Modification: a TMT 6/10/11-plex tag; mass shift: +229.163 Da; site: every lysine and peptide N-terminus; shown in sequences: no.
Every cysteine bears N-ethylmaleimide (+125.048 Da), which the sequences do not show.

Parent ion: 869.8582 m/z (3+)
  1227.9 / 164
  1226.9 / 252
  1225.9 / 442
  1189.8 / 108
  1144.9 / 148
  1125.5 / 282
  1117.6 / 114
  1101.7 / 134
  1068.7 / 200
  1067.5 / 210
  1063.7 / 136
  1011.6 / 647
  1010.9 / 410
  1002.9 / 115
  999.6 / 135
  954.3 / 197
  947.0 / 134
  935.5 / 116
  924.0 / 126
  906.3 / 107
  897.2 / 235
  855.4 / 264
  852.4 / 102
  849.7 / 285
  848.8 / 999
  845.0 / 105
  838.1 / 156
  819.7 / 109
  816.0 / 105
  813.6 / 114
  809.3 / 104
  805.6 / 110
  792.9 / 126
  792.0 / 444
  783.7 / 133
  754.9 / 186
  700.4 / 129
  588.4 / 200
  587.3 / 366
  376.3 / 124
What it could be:
- EIDILPDRLVNTPSVQLVK	firm, 99%
Chemical formula: C112[13C]8H205N27[15N]2O34
Intensity explained: 30%
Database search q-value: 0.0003
Ions assigned: 376.3 -> y(1) | 587.3 -> b(3) | 700.4 -> b(4) | 792.0 -> y(12)^2 | 813.6 -> b(5) | 897.2 -> b(14)^2 | 947.0 -> b(15)^2 | 999.6 -> y(7) | 1010.9 -> b(16)^2 or y(16)^2 | 1067.5 -> b(17)^2 | 1125.5 -> y(18)^2

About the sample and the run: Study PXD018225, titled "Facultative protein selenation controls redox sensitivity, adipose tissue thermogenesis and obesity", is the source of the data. Derived from Mus musculus. Protease for the digest: trypsin. The measurements used LTQ Orbitrap Velos as the mass spectrometer and CID for fragmentation. The fragment scans are low resolution (about ±0.5 m/z).